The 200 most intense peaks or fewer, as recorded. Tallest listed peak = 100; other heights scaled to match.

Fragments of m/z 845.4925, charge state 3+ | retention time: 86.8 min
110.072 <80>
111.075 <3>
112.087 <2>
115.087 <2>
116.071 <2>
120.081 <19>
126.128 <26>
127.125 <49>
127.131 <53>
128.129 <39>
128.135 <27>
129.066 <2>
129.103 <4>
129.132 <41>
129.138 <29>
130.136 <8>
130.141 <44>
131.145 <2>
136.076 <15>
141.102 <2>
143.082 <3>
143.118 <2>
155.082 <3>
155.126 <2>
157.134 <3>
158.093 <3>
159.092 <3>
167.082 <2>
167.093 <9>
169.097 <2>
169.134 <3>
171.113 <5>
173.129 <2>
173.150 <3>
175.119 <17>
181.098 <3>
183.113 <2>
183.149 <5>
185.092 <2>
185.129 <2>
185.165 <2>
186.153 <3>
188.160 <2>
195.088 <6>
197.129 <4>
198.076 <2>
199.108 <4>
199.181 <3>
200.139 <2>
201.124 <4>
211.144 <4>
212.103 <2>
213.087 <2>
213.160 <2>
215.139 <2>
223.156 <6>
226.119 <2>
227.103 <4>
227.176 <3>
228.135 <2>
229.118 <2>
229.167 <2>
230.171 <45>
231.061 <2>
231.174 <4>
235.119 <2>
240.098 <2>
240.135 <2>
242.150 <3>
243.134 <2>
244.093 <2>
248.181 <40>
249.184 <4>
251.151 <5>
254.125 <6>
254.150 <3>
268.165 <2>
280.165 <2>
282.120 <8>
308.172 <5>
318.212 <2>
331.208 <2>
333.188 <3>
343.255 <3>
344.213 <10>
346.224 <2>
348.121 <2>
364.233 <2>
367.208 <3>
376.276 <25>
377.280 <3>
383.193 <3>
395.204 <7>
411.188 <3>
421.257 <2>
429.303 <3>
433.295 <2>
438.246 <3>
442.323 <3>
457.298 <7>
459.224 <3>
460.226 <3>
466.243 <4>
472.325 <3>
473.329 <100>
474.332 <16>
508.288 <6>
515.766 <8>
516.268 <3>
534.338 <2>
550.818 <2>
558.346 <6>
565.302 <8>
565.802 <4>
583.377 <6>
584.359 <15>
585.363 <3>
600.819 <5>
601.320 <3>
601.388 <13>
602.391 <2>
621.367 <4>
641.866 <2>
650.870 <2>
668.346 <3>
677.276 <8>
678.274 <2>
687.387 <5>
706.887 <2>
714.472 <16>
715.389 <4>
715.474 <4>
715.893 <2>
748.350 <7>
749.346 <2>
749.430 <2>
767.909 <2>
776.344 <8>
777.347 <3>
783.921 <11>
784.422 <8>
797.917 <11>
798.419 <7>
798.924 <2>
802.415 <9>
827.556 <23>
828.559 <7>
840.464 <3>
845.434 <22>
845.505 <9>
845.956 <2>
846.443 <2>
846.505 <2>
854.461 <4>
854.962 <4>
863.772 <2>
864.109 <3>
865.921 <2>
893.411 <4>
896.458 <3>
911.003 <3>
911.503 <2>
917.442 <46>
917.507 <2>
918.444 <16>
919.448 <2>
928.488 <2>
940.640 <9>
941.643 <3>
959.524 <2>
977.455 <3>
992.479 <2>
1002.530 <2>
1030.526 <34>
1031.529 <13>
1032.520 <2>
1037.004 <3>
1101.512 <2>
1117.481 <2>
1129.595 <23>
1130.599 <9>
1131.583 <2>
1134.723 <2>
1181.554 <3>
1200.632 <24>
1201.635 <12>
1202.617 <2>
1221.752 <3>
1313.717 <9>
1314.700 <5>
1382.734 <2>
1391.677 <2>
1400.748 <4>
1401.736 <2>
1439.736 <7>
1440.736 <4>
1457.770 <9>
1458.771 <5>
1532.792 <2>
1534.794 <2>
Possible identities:
#1 [TMT6plex]-NLTEDDLVAISGHILLQPK[TMT6plex], probability 0.99
PTMs: a TMT 6/10/11-plex tag on the N-terminus and a TMT 6/10/11-plex tag on K19
Chemical formula: C108[13C]8H194N26[15N]2O34
Cleavages seen: 18 of 18
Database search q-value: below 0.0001
Protein match: Photosystem II extrinsic protein V (psbV, Q31LM9)
Peaks accounted for: y2 473.33; Imm-H 110.07; tag reporter 127.13; tag reporter 127.13; b6 917.44; cleaved tag 230.17; tag reporter 130.14; tag reporter 129.13; tag reporter 128.13; b7 1030.53; tag reporter 129.14; tag reporter 128.14; tag reporter 126.13; y1 376.28; b9 1200.63; b8 1129.60; y5 827.56; b6 13C 918.44; y2 13C 474.33; y4 714.47; y3-NH3 584.36; b7 13C 1031.53; y3 601.39; b9 13C 1201.64; b13^2+ 797.92; b1 344.21; b5 802.42; GH-CO internal 167.09; b10 1313.72; b12 1457.77; b8 13C 1130.60; y6 940.64; SGH internal 282.12; tag reporter 130.14; b2 457.30; y5 13C 828.56; b13^2+ 13C 798.42; ISGH internal 395.20; HI-CO internal 223.16; y3-H2O 583.38; GH internal 195.09; b3 558.35; HI internal 251.15; b4 687.39; b12 13C 1458.77; VA internal 171.11; GHI internal 308.17; IS internal 201.12; b11 1400.75; LT-H2O internal 197.13; cleaved tag 13C 231.17; b14^2+ 854.46; y4 13C 715.47; b14^2+ 13C 854.96; LQ internal 242.15; IL internal 227.18; b15^2+ 911.00; Imm-H 13C 111.08; AI-CO internal 157.13; y9 1221.75; y1 13C 377.28; y3-NH3 13C 585.36; IL-CO internal 199.18; a2 429.30; y6 13C 941.64; a7 1002.53; AI internal 185.13; DL internal 229.12; LT internal 215.14; GHIL internal 421.26; b15^2+ 13C 911.50; y3 13C 602.39; tag reporter 131.15; IS-H2O internal 183.11; b6 13C2 919.45; y8 1134.72; b11-H2O 1382.73; IS-CO internal 173.13; VA-CO internal 143.12; b13^2+ 13C2 798.92; LV internal 213.16; QP internal 226.12; HIL internal 364.23; DD internal 231.06; LV-CO internal 185.17

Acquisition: The origin of the sample is Synechococcus elongatus PCC 7942 = FACHB-805. Digestion protease: trypsin.